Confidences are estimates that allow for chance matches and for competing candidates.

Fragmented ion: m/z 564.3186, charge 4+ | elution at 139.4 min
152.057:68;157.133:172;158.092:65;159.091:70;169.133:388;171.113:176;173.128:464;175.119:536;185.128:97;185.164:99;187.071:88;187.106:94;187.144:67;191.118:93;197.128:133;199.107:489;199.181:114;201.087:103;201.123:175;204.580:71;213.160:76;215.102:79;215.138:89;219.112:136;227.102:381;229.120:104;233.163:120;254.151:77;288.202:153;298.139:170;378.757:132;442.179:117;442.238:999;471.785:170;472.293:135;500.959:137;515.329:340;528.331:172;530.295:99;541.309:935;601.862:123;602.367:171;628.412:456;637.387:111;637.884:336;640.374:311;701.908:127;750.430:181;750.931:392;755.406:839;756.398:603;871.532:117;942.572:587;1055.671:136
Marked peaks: 175.119 [y1] | 288.202 [y2] | 515.329 [y4] | 628.412 [y5] | 378.757 [y6²⁺] | 871.532 [y7] | 942.572 [y8] | 471.785 [y8²⁺] | 528.331 [y9²⁺] | 601.862 [y10²⁺] | 637.387 [y11²⁺] | 701.908 [y12²⁺] | 750.430 [y13²⁺] | 442.238 [b4] | 541.309 [b5] | 640.374 [b6] | 755.406 [b7] | 158.092 [y1-NH3] | 157.133 [internal LA-CO] | 185.128 [internal LA] | 187.071 [internal AD] | 187.106 [internal DV-CO] | 191.118 [internal AF-CO] | 199.107 [internal PE-CO] | 201.087 [internal EA] | 201.123 [internal LD-CO] | 215.102 [internal DV] | 219.112 [internal AF] | 227.102 [internal PE] | 229.120 [internal LD] | 298.139 [internal PEA] | 602.367 [y10²⁺ iso1]
Suggested sequence: GRLDVVDPEAFLADKLNLLR, very high, 99%
Formula: C101H168N28O30
Share of listed intensity explained: 69%
Bond coverage: 15 of 19
From protein: Bifunctional uridylyltransferase/uridylyl-removing enzyme (glnD, Q5LWE5)
Species: Ruegeria pomeroyi
Precursor neutral mass: 2253.245 Da

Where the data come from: Species in the dataset: Alteromonas macleodii and Ruegeria pomeroyi DSS-3. The sample: strain: DSS-3; material: cells; medium: glucose + acetate. Protease for the digest: trypsin. Run on Orbitrap Fusion.